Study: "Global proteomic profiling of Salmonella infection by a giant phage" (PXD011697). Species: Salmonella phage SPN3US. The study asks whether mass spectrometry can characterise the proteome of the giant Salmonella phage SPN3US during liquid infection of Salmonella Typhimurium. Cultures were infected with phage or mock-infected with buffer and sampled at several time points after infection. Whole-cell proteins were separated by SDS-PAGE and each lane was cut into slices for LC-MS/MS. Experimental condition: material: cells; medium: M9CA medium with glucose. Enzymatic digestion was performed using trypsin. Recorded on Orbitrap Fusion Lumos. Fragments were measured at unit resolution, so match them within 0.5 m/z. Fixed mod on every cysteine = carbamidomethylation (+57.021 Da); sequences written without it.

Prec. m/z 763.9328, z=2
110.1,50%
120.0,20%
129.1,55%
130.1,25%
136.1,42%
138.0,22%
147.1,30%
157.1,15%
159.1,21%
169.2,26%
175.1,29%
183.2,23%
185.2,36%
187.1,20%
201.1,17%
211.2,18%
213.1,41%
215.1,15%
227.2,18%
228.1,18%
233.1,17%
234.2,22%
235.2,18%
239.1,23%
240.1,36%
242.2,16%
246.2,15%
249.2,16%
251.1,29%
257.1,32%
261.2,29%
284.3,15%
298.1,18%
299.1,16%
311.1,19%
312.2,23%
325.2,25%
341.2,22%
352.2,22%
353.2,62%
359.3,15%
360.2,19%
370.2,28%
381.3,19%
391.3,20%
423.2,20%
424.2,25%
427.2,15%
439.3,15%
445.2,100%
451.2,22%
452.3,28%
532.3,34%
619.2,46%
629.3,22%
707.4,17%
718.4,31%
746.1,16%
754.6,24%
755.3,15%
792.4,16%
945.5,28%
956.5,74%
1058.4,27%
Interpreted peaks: y1 +K at 147.1, y5 at 445.2, y6 +S at 532.3, y7 +S at 619.2, y8 +V at 718.4, y10 +NL at 945.5, y11 +L at 1058.4, b2 +QQ at 257.1, b3 +L at 370.2, y1-H2O at 129.1, y2-NH3 at 187.1, y5-H2O at 427.2, b2-H2O at 239.1, b2-NH3 at 240.1, b3-H2O at 352.2, b3-NH3 at 353.2, b4-H2O at 451.2, b4-NH3 at 452.3, b7-NH3 at 792.4
Putative peptide: QQLVLNLVSSPGSGK (0.99)
Modified residues: none | Formula: C66H115N19O22 | Share of listed intensity explained: 39% | Order not fixed by the main ion series: N6-L7, P11-G14